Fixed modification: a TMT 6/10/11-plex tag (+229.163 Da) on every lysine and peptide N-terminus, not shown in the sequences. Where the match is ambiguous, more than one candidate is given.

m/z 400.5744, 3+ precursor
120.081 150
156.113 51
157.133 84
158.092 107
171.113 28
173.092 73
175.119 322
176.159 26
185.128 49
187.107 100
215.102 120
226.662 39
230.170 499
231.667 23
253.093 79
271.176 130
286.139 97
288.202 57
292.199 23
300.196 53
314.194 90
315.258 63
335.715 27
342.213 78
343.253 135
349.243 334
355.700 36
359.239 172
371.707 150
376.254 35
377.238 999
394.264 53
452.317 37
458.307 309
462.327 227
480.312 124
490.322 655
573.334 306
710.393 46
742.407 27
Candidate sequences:
1) FIHDVALR: confident
Modified residues: only the fixed ones | Elemental formula: C53[13C]4H91N14[15N]O13 | Monoisotopic mass: 1198.7025 Da | Explained intensity: 87% | Cleavages seen: 7 of 7 | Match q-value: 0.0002 | Source protein: Protein retinal degeneration B (rdgB, P43125) | Residues: 220-227 | Species: Drosophila melanogaster
Assigned peaks: 120.081 F immonium, 157.133 int AL-CO, 158.092 y1-NH3, 171.113 int VA, 175.119 y1, 185.128 int AL, 187.107 int DV-CO, 215.102 int DV, 230.170 tag ion, 253.093 int HD, 271.176 y2-NH3, 286.139 int DVA, 288.202 y2, 314.194 b3^2+, 342.213 y3-NH3, 349.243 a1, 355.700 y6^2+, 359.239 y3, 371.707 b4^2+, 377.238 b1, 458.307 y4, 462.327 a2, 490.322 b2, 573.334 y5, 710.393 y6, 742.407 b4

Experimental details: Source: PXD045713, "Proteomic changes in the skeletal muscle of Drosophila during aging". Biological source: Drosophila melanogaster. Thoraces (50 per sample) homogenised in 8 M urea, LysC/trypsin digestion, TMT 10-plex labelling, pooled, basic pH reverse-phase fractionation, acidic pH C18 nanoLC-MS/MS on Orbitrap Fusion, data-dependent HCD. Conditions of this sample: run type: fraction series; strain: w1118; material: thorax (skeletal muscle), male; mixed conditions: age 1 week and 8 weeks; fraction: 2. The protease here was trypsin. Mass spectrometer: Orbitrap Fusion. Fragmentation method: HCD.